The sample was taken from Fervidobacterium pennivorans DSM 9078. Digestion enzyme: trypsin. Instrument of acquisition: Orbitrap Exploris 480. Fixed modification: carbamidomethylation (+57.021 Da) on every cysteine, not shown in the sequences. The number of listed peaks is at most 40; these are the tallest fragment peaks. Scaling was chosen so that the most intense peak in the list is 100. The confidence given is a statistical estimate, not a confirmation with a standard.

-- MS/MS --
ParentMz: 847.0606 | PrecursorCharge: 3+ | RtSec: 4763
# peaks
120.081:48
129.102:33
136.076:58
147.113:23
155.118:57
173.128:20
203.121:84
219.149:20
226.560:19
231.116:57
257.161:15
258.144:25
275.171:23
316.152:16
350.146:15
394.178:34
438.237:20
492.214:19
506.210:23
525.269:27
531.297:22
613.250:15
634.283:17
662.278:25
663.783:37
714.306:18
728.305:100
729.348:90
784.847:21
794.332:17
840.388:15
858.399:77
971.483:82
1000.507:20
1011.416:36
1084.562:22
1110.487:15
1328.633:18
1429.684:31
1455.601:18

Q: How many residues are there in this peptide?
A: A total of 21 residues.

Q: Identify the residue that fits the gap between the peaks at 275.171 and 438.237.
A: Observed difference: 163.066. Matching residue: tyrosine (Y). Residue mass: 163.063.

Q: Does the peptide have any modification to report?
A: No modification to report.

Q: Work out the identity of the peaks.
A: [(147.113, "y1 +K"), (275.171, "y2 +Q"), (438.237, "y3 +Y"), (525.269, "y4 +S"), (858.399, "y7 +EGF"), (971.483, "y8 +L"), (1084.562, "y9 +I"), (1328.633, "y11 +DE"), (1429.684, "y12 +T"), (231.116, "b2 +VM"), (394.178, "b3 +Y"), (662.278, "b5 +MH"), (1011.416, "b8 +PDH"), (506.210, "b8++"), (1110.487, "b9 +V"), (663.783, "b11++ +TD"), (1455.601, "b12 +E"), (728.305, "b12++"), (784.847, "b13++ +I"), (129.102, "y1-H2O"), (257.161, "y2-H2O"), (258.144, "y2-NH3"), (840.388, "y7-H2O"), (203.121, "a2"), (634.283, "a5"), (316.152, "int(VTD)"), (350.146, "int(HPD)"), (120.081, "imm. F"), (136.076, "imm. Y")]

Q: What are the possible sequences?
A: VMYMHPDHVTDEILEGFSYQK 99%

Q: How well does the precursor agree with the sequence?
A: The error is +1.6 ppm, given a calculated m/z of 847.0593.

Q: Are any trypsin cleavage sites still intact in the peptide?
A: No, none.

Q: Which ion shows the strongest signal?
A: m/z 728.305, ion b12++, the first 12 residues (VMYMHPDHVTDE), charge 2+.

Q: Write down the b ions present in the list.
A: b2, b3, b5, b8, b9, b11, b12 and b13.